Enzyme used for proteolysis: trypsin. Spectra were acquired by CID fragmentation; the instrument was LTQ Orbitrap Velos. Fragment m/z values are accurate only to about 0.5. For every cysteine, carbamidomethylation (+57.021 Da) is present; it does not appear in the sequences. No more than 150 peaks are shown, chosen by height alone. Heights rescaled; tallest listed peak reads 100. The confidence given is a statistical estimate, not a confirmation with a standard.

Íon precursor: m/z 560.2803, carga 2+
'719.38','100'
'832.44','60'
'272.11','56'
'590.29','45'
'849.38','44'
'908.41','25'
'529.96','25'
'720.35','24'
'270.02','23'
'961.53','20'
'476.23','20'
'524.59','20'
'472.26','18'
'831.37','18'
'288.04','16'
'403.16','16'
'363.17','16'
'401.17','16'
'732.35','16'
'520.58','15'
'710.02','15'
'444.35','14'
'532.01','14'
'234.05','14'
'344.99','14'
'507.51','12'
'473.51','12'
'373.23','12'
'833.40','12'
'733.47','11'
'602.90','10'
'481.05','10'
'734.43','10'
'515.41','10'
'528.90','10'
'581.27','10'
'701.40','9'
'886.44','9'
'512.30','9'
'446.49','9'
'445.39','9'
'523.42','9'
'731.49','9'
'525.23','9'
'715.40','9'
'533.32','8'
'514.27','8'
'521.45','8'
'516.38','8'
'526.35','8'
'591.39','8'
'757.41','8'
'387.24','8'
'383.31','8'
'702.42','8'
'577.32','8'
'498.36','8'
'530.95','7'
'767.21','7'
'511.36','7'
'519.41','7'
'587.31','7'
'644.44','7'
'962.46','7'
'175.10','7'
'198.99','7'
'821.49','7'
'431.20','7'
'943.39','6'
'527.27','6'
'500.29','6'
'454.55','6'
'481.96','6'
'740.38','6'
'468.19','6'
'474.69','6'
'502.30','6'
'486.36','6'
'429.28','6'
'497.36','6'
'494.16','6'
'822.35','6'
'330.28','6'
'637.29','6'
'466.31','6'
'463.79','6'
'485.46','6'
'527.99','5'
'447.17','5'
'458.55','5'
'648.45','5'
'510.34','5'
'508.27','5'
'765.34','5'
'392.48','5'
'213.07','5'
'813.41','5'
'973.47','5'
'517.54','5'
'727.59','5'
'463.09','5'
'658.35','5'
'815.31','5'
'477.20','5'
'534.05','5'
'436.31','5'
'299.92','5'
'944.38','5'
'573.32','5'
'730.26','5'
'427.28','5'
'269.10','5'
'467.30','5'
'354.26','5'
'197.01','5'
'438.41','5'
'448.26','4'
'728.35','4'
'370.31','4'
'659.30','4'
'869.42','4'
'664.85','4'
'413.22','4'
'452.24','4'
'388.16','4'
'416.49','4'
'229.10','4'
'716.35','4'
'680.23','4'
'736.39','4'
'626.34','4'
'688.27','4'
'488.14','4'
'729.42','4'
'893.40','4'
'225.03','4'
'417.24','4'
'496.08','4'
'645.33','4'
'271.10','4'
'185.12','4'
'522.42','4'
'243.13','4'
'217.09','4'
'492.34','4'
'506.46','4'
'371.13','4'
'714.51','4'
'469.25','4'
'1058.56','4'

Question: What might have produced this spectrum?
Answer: ASEIENLESK (99%)

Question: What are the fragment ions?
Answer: 234.05 [y2+]; 363.17 [y3+]; 476.23 [y4+]; 590.29 [y5+]; 719.38 [y6+]; 832.44 [y7+]; 961.53 [y8+]; 288.04 [b3+]; 401.17 [b4+]; 757.41 [b7+]; 886.44 [b8+]; 973.47 [b9+]; 217.09 [y2-NH3+]; 270.02 [b3-H2O+]; 512.30 [b5-H2O+]; 373.23 [a4+]; 477.20 [y4+ M+1]; 591.39 [y5+ M+1]; 720.35 [y6+ M+1]; 833.40 [y7+ M+1]; 962.46 [y8+ M+1]

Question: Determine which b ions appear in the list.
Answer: b3, b4, b7, b8 and b9.

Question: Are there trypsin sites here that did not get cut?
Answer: None were missed.

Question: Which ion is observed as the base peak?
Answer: It is y6+ at m/z 719.38: the last 6 residues (ENLESK), charge 1+.